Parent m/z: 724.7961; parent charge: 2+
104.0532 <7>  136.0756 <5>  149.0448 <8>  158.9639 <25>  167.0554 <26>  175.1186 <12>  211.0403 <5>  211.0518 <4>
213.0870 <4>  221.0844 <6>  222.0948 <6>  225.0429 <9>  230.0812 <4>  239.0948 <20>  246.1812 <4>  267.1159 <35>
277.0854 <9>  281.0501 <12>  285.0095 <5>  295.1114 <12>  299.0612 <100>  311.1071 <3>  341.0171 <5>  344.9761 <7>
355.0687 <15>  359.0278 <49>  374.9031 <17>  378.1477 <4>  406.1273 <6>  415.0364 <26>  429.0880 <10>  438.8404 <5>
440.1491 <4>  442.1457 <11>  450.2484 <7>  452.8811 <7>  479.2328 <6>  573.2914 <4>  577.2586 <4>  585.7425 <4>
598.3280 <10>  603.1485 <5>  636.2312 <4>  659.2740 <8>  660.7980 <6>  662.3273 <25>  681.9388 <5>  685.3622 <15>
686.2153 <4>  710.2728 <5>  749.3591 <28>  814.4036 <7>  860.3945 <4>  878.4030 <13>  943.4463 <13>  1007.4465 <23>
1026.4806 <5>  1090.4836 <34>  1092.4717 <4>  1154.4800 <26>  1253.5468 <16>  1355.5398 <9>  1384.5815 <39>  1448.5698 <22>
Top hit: MYM(ox)EESPDM(ox)KR
Estimated probability: 99%
Modifications: oxidation on M3 and oxidation on M9 | Elemental formula: C58H93N15O22S3 | Calculated monoisotopic mass: 1447.5782 Da | Error: -0.4 ppm | Explained intensity: 39% | Protein's organism: Nitrososphaera viennensis | Residues the ladder does not order: P7-D8, M9-K10
Peak identities: {"a2": 267.1159, "y9-64": 1090.4836, "y6": 749.3591, "y9": 1154.4800, "y5": 662.3273, "y8": 1007.4465, "y10-64": 1253.5468, "y6-64": 685.3622, "y8-64": 943.4463, "y7": 878.4030, "y1": 175.1186, "b2": 295.1114, "b3": 442.1457, "y5-64": 598.3280, "y10^2": 659.2740, "y7-64": 814.4036, "y3": 450.2484, "Imm-M": 104.0532, "int. M(ox)EE": 406.1273, "Imm-Y": 136.0756, "b5-64": 636.2312, "b3-64": 378.1477, "int. YM(ox)E": 440.1491, "y7-18": 860.3945}

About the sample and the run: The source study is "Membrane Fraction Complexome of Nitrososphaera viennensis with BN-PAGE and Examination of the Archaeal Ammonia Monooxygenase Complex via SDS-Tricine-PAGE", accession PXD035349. Sample: Nitrososphaera viennensis EN76. Sample details: strain: EN76; material: membrane fraction; medium: freshwater medium with ammonium chloride and pyruvate; setting: continuous bioreactor culture; extract: n-dodecyl-beta-D-maltoside solubilised membrane proteins, gel bands. Proteins were cut into peptides with trypsin. Instrument | Q Exactive HF. Where isotope peaks gave a fragment's charge, it was converted to its singly charged m/z.